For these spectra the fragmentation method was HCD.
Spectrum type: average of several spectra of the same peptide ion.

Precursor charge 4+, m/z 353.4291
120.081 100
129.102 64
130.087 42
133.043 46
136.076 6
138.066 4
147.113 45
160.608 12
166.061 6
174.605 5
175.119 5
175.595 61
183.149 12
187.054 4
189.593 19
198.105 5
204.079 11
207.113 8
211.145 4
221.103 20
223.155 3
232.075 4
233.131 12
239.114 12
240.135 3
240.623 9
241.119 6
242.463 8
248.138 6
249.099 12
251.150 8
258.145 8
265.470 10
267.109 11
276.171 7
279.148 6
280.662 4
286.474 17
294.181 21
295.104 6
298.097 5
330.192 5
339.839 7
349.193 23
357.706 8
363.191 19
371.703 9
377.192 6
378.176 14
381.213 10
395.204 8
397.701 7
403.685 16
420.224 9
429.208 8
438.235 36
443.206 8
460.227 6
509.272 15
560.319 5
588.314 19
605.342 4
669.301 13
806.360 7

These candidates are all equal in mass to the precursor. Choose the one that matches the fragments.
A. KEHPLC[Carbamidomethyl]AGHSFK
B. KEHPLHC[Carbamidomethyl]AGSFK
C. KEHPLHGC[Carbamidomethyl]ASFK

B; KEHPLHC[Carbamidomethyl]AGSFK. Matching b and y ions: 10 for A, 15 for B and 13 for C.

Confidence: high
Labelled peaks:
| m/z | ion |
|---|---|
| 120.081 | immonium F |
| 129.102 | y1-H2O |
| 130.087 | y1-NH3 |
| 133.043 | immonium C(cam) |
| 147.113 | y1 |
| 183.149 | internal PL-CO |
| 189.593 | b3-NH3++ |
| 198.105 | b3++ |
| 204.079 | internal C[Carbamidomethyl]A-CO |
| 211.145 | internal PL |
| 223.155 | internal LH-CO |
| 232.075 | internal C[Carbamidomethyl]A |
| 239.114 | internal EH-CO |
| 240.135 | b2-H2O |
| 241.119 | b2-NH3 |
| 248.138 | b6+++ |
| 249.099 | internal EH-H2O |
| 251.150 | internal LH |
| 258.145 | b2 |
| 267.109 | internal EH |
| 276.171 | y2-H2O |
| 294.181 | y2 |
| 298.097 | internal HC[Carbamidomethyl] |
| 371.703 | b6++ |
| 377.192 | b3-H2O |
| 378.176 | b3-NH3 |
| 381.213 | y3 |
| 395.204 | b3 |
| 403.685 | y7++ |
| 420.224 | y4-H2O |
| 438.235 | y4 |
| 443.206 | b7-NH3++ |
| 460.227 | y8++ |
| 509.272 | y5 |
| 588.314 | b5-NH3 |
| 605.342 | b5 |
| 669.301 | y6 |
| 806.360 | y7 |